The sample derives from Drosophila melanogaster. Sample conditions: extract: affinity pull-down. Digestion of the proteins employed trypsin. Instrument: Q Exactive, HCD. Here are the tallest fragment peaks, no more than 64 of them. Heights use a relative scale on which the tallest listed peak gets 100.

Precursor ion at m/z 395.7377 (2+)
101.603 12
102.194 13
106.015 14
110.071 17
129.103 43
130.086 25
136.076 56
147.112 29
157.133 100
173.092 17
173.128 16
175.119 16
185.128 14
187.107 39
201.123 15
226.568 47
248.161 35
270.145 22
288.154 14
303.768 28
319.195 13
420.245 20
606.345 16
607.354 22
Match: AISVTATK (near certain, 99%)
Mods: none; Matched intensity: 51%; Bond coverage: 5 of 7; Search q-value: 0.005; From protein: Tripeptidyl-peptidase 2 (TppII, Q9V6K1); Residues: 581-588; Measured neutral mass: 789.461 Da; Order not shown by the fragments: A1-I2, S3-V4
Marked peaks: 147.112 = y1 | 248.161 = y2 | 319.195 = y3 | 420.245 = y4 | 606.345 = y6 | 185.128 = b2 | 129.103 = y1-H2O | 130.086 = y1-NH3 | 157.133 = a2 | 270.145 = internal-SVT-H2O | 288.154 = internal-SVT